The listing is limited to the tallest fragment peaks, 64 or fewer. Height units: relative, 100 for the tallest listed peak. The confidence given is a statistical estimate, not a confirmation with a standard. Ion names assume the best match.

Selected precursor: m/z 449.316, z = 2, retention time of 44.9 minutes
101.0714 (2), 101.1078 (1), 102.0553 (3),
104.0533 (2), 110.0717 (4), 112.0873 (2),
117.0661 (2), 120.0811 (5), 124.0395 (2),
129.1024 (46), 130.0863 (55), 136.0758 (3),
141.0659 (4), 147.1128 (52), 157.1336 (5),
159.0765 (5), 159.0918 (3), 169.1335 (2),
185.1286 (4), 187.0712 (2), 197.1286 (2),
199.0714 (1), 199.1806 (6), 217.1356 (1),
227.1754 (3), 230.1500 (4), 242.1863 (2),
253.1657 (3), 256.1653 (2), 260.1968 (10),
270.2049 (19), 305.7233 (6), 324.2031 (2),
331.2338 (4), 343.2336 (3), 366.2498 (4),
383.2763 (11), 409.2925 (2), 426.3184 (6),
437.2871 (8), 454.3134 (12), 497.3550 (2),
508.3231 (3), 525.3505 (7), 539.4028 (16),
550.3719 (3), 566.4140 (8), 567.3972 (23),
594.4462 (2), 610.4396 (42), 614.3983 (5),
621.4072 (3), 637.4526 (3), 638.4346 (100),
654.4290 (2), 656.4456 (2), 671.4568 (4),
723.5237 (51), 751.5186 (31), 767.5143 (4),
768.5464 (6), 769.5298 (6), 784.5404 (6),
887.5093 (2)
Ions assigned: 147.11 y1 +K; 260.20 y2 +L; 331.23 y3 +A; 671.46 y6 +RAI; 784.54 y7 +L; 227.18 b2 +IL; 383.28 b3 +R; 454.31 b4 +A; 567.40 b5 +I; 638.43 b6 +A; 751.52 b7 +L; 129.10 y1-H2O; 130.09 y1-NH3; 242.19 y2-H2O; 654.43 y6-NH3; 767.51 y7-NH3; 366.25 b3-NH3; 437.29 b4-NH3; 550.37 b5-NH3; 621.41 b6-NH3; 199.18 a2; 426.32 a4; 539.40 a5; 610.44 a6; 723.52 a7; 157.13 int(AI-CO); 185.13 int(AI); 256.17 int(AIA); 101.11 imm K; 112.09 imm R-NH3
Candidate peptides: {"ILRAIALK": 0.99}
Mods: none; Bonds covered: 7 of 7; Taxon: Mus musculus; Neutral mass: 896.617 Da; Residues the ladder does not order: none

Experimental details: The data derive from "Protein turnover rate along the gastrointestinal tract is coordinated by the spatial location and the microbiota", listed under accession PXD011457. Species sampled: Mus musculus. Digestion enzyme: trypsin. Fragment ions were generated by HCD.